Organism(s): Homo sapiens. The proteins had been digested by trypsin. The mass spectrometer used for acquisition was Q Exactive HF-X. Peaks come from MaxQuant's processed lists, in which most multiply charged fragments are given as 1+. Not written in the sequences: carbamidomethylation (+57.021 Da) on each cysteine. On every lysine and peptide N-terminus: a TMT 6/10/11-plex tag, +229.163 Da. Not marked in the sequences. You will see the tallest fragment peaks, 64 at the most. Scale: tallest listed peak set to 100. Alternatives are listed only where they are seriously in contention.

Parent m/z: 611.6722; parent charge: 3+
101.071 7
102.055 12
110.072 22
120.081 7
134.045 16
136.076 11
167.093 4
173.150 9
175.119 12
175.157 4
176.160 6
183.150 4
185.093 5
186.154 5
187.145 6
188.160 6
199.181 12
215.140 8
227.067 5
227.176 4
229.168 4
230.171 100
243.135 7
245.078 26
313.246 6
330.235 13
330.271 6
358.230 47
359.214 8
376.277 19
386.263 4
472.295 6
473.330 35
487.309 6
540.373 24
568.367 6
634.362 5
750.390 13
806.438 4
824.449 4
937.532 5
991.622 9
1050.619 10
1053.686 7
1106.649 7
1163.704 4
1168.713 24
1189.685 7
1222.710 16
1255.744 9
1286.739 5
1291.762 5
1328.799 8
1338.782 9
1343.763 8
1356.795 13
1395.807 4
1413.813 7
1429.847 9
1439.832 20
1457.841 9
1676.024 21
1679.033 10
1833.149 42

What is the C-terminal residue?
Aspartate (D)

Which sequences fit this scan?
#1 QPIQKDSTTLED (0.99)

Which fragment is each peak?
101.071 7 imm Q
102.055 12 imm E
110.072 22 ?
120.081 7 ?
134.045 16 y1
136.076 11 ?
167.093 4 ?
173.150 9 ?
175.119 12 ?
175.157 4 ?
176.160 6 ?
183.150 4 ?
185.093 5 ?
186.154 5 ?
187.145 6 ?
188.160 6 ?
199.181 12 ?
215.140 8 ?
227.067 5 ?
227.176 4 ?
229.168 4 ?
230.171 100 tag ion
243.135 7 ?
245.078 26 y2-H2O
313.246 6 ?
330.235 13 a1
330.271 6 ?
358.230 47 b1
359.214 8 ?
376.277 19 ?
386.263 4 ?
472.295 6 ?
473.330 35 ?
487.309 6 ?
540.373 24 a3
568.367 6 b3
634.362 5 ?
750.390 13 ?
806.438 4 ?
824.449 4 ?
937.532 5 ?
991.622 9 ?
1050.619 10 ?
1053.686 7 b5
1106.649 7 ?
1163.704 4 ?
1168.713 24 b6
1189.685 7 ?
1222.710 16 ?
1255.744 9 b7
1286.739 5 ?
1291.762 5 ?
1328.799 8 a8
1338.782 9 b8-H2O
1343.763 8 ?
1356.795 13 b8
1395.807 4 ?
1413.813 7 ?
1429.847 9 a9
1439.832 20 b9-H2O
1457.841 9 b9
1676.024 21 ?
1679.033 10 ?
1833.149 42 ?

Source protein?
Zinc finger protein 346 (ZNF346, Q9UL40), residues 283 to 294.